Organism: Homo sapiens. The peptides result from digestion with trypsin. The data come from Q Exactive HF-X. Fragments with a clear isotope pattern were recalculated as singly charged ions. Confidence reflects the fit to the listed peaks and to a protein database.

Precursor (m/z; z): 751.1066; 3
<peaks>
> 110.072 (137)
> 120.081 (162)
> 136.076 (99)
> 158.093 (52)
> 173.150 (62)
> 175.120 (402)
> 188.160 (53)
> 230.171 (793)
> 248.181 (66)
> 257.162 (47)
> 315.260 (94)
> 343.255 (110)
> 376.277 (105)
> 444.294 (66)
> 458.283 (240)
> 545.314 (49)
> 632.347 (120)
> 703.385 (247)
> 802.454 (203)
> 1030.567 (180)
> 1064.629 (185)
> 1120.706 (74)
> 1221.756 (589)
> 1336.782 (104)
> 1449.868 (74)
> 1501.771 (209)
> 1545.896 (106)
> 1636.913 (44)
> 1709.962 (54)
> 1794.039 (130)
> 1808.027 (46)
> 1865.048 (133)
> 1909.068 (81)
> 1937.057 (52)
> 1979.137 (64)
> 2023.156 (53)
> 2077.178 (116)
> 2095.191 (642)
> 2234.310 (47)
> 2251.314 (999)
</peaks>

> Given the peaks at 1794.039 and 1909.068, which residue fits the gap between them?
Spacing 115.029 -> aspartate (D), residue mass 115.027.

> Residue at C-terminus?
Arginine (R)

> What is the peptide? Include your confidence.
(tmt)-LDSSAVLDTGK(tmt)YVGLVR
Certainty: 0.99

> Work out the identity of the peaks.
- 175.120: y1
- 444.294: y4
- 1120.706: y8
- 1221.756: y9
- 1336.782: y10
- 1449.868: y11
- 1794.039: y15
- 1909.068: y16
- 343.255: b1
- 458.283: b2
- 545.314: b3
- 632.347: b4
- 703.385: b5
- 802.454: b6
- 1030.567: b8
- 1545.896: b11
- 1808.027: b13
- 1865.048: b14
- 158.093: y1-NH3
- 257.162: y2-NH3
- 315.260: a1
- 2251.314: precursor
- 136.076: immonium Y
- 230.171: intact tag

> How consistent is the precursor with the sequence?
Referenced to the computed m/z of 751.1069, the error is -0.4 ppm.